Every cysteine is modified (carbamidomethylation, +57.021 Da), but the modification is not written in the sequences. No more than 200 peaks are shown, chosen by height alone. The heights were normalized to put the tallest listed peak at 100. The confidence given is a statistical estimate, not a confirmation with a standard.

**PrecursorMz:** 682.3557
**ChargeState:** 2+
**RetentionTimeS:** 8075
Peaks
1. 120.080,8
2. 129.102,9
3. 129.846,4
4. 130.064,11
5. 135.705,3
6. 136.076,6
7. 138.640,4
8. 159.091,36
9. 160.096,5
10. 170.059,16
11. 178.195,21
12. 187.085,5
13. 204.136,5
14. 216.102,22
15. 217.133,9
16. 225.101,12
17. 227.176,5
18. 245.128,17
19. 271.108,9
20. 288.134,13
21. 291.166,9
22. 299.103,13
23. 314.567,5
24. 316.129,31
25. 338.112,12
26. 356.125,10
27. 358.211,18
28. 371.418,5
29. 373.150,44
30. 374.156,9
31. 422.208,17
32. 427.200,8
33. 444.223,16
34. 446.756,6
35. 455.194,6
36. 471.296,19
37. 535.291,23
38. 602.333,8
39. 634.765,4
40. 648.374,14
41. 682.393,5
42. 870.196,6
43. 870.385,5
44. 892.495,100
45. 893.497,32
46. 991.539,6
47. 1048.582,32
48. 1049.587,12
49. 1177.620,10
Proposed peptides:
1) WEGVPFILMSGK | very strong
PTMs: none; Formula: C65H98N14O16S; Calculated monoisotopic mass: 1362.7006 Da; Intensity explained: 70%; Bond coverage: 9 of 11; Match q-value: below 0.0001; Observed mass: 1362.697 Da
Fragment assignments:
mz,ion
204.136,y2
291.166,y3
422.208,y4
535.291,y5
648.374,y6
892.495,y8
446.756,y8 2+
1048.582,y10
1177.620,y11
316.129,b2
373.150,b3
129.102,y1-H2O
288.134,a2
217.133,internal PF-CO
227.176,internal IL
245.128,internal PF
358.211,internal PFI
471.296,internal PFIL
602.333,internal PFILM
120.080,immonium F
159.091,immonium W
160.096,immonium W isotope
374.156,b3 isotope
893.497,y8 isotope
1049.587,y10 isotope

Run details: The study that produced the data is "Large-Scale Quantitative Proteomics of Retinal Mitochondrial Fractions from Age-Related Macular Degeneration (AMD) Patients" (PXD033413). In terms of species, the sample is from Homo sapiens. Recorded for this sample: material: retinal pigment epithelium, organelle-enriched fraction; clinical group: early AMD (Minnesota Grading System stage 2). Protease used: trypsin. Instrument used: Orbitrap Fusion Lumos.